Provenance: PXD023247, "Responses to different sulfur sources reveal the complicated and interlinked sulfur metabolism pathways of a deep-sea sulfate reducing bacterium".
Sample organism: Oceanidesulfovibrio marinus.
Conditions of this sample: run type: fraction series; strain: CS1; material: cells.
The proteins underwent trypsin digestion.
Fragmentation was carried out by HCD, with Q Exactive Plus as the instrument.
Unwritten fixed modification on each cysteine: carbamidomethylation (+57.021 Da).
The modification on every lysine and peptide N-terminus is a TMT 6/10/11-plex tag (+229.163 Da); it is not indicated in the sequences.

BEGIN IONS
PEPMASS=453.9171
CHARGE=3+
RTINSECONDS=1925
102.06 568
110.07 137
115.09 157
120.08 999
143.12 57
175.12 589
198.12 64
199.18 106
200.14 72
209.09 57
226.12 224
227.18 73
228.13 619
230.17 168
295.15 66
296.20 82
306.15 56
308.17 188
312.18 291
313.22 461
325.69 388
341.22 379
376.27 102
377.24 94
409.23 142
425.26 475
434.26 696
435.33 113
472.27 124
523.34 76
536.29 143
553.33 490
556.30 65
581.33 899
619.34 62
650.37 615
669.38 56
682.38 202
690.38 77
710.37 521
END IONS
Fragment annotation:
m/z 175.12: y1
m/z 312.18: y2
m/z 425.26: y3
m/z 650.37: y5
m/z 325.69: y5++
m/z 377.24: b1
m/z 434.26: b2
m/z 581.33: b3
m/z 710.37: b4
m/z 295.15: y2-NH3
m/z 536.29: y4-NH3
m/z 682.38: a4
m/z 198.12: int(PQ-CO)
m/z 226.12: int(PQ)
m/z 102.06: immonium E
m/z 110.07: immonium H
m/z 120.08: immonium F
m/z 230.17: tag ion
First choice: FGFEPQLHR - 0.99
Modified residues: only the fixed ones
Formula: C61[13C]4H95N16[15N]O15
Calculated mass: 1358.7298 Da
Precursor error: -0.2 ppm
Bonds covered: 7 of 8
Observed mass: 1358.729 Da
Residues the ladder does not order: P5-Q6